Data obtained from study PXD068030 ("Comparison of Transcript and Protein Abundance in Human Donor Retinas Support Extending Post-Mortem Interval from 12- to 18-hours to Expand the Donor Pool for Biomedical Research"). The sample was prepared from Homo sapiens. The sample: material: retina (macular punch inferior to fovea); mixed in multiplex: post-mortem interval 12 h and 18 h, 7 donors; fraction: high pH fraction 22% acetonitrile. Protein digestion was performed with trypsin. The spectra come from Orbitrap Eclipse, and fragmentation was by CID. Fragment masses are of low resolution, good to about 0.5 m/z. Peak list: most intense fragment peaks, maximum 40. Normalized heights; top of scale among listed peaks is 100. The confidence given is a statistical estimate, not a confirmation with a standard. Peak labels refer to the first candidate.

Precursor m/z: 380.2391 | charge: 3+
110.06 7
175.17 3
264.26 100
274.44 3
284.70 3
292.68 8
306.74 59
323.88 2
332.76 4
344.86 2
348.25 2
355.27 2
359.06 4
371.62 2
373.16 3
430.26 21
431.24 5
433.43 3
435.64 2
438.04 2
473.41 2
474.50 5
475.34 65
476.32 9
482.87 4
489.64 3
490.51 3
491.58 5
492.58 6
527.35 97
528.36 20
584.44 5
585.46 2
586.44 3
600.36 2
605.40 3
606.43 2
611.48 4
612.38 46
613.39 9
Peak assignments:
- 110.06: immonium H
- 175.17: y1
- 264.26: y5++
- 306.74: b3++
- 332.76: y6++
- 348.25: a1
- 430.26: y4
- 431.24: y4 13C
- 433.43: b6++
- 475.34: b2
- 476.32: b2 13C
- 482.87: b7++
- 527.35: y5
- 528.36: y5 13C
- 584.44: a3
- 612.38: b3
- 613.39: b3 13C
Candidate peptides:
- (tmtpro)-AVHPGVVR - firm
Modifications: a TMTpro tag on the N-terminus
Monoisotopic mass: 1137.6943 Da
Error: +1.0 ppm
Intensity explained: 87%
Backbone bonds with an ion: 5 of 7
Neutral mass: 1137.695 Da
Specificity: one end was not made by the enzyme
Order taken from the database: A1-V2, G5-V6